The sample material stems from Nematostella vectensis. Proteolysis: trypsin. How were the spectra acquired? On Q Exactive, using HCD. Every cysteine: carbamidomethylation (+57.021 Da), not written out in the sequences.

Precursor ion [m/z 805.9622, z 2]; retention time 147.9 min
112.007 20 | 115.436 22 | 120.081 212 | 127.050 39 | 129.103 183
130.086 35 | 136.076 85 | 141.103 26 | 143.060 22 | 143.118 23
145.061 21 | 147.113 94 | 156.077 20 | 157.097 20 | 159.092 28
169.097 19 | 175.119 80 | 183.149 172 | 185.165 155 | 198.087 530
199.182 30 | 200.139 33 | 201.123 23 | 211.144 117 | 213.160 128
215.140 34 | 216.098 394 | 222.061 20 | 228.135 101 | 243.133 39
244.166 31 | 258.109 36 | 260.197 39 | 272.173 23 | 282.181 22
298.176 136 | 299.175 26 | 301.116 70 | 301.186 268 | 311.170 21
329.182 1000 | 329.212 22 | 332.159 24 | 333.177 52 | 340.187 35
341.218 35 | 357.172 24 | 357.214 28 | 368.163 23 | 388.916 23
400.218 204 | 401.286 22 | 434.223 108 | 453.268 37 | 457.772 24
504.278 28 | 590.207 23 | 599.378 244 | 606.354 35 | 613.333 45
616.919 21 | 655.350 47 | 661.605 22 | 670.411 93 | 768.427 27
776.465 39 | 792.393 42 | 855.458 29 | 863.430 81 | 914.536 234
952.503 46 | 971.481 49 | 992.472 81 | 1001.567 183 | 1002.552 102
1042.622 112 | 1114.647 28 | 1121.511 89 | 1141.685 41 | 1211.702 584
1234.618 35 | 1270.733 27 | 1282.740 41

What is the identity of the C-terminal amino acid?
Lysine, written K.

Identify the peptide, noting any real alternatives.
[Carbamyl]-TALAPLSPFAPLEIK - probable

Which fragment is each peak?
120.081 -> imm F, 129.103 -> y1-H2O, 130.086 -> y1-NH3, 141.103 -> int AP-CO, 145.061 -> b1, 147.113 -> y1, 169.097 -> int AP, 183.149 -> int PL-CO, 198.087 -> b2-H2O, 201.123 -> int LS, 211.144 -> int PL, 215.140 -> int LE-CO, 216.098 -> b2, 243.133 -> int LE, 260.197 -> y2, 282.181 -> int LAP, 298.176 -> int PLS, 301.186 -> a3, 311.170 -> b3-H2O, 329.182 -> b3, 332.159 -> int SPF, 340.187 -> int PLE, 400.218 -> b4, 453.268 -> int PLEI, 457.772 -> y8 2+, 599.378 -> y5, 606.354 -> y11 2+, 613.333 -> int PLSPFA, 670.411 -> y6, 914.536 -> y8, 1001.567 -> y9, 1114.647 -> y10, 1211.702 -> y11, 1282.740 -> y12

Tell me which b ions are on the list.
b1, b2, b3 and b4.

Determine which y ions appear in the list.
y1, y2, y5, y6, y8, y9, y10, y11 and y12.

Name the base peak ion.
The ion b3 accounts for m/z 329.182: the first 3 residues (TAL), charge 1+.